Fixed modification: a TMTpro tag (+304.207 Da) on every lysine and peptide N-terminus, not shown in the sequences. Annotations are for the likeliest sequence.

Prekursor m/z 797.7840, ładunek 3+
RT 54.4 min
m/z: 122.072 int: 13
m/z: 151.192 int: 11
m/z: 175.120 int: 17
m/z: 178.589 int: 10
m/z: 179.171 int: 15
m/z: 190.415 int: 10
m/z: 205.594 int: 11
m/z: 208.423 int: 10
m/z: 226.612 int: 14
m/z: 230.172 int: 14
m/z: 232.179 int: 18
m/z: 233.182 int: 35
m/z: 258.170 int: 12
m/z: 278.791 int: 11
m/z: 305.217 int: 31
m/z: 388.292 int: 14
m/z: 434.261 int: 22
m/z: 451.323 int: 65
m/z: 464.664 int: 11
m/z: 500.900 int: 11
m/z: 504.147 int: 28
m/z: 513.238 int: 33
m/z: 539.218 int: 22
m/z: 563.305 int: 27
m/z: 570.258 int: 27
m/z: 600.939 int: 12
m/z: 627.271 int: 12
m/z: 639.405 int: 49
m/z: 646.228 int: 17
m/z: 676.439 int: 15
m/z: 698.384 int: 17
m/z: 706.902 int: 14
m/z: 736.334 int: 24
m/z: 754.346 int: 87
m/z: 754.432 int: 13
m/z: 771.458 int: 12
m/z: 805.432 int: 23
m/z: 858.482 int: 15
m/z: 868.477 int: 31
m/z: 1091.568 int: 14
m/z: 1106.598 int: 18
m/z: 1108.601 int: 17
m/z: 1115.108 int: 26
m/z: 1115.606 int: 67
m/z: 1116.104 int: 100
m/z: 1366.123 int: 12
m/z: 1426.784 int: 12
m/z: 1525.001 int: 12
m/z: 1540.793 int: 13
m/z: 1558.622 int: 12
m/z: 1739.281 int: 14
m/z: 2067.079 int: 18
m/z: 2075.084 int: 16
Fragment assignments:
mz,ion
451.323,y_1 +K
639.405,y_3 +ST
754.432,y_4 +D
868.477,y_5 +N
858.482,y_10(2+)
434.261,b_1 +E
563.305,b_2 +E
805.432,b_4 +LE
1091.568,b_7 +TAN
305.217,intact tag
Ranking:
1) EELETANKNDSTK | very strong
Mods: only the fixed ones
Molecular formula: C83[13C]21H174N20[15N]6O36
Theoretical neutral mass: 2390.3111 Da
Matched intensity: 25%
Bond coverage: 9 of 12
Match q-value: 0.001
Measured neutral mass: 2390.330 Da
Stretches of unproven order: T5-N7, S11-T12

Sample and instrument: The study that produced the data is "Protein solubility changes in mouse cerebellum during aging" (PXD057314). Species sampled: Mus musculus. Experimental condition: run type: fraction series; material: cerebellum; fraction: 54. Proteins were proteolysed with trypsin. MS instrument: Orbitrap Exploris 480 | fragmentation: HCD.